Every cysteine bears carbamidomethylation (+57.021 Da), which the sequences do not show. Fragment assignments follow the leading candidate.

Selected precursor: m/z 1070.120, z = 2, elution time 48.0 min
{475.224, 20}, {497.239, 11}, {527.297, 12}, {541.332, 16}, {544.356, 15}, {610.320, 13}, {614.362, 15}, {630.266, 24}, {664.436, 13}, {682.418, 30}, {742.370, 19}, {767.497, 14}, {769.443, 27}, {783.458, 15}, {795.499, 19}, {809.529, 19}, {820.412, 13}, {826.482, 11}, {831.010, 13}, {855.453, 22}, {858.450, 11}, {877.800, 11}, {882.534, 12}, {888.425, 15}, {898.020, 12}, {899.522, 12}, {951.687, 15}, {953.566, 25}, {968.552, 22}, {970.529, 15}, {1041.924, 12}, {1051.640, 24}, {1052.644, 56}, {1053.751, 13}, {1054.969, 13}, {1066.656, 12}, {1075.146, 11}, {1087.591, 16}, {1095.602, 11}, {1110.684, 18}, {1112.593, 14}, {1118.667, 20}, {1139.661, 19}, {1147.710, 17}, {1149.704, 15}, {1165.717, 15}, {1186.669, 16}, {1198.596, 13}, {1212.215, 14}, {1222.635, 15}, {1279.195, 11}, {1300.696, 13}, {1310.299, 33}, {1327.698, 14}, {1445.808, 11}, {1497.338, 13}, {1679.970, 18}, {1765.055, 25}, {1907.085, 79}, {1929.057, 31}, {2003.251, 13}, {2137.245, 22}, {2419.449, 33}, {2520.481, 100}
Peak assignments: 1087.591 is y10+; 1186.669 is y11+; 682.418 is b7+; 795.499 is b8+; 882.534 is b9+; 953.566 is b10+; 1052.644 is b11+; 1165.717 is b12+; 1679.970 is b17+; 1907.085 is b19+; 1327.698 is y13-NH3+; 1147.710 is b12-H2O+
Best candidate: GLLVGEILSAVLSQEGINILT
Confidence: 90%
Could also be: none found
Modifications: none
Calculated mass: 2138.2198 Da
Cleavages seen: 8 of 20
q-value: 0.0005
Measured neutral mass: 2138.225 Da

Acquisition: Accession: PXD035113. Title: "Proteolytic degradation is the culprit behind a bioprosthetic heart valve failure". Biological source: Homo sapiens. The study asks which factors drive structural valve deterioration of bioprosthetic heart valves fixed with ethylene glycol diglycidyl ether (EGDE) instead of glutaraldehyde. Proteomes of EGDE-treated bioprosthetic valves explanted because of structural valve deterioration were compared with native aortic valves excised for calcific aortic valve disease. The sample was digested using trypsin. What were the spectra measured on? maXis.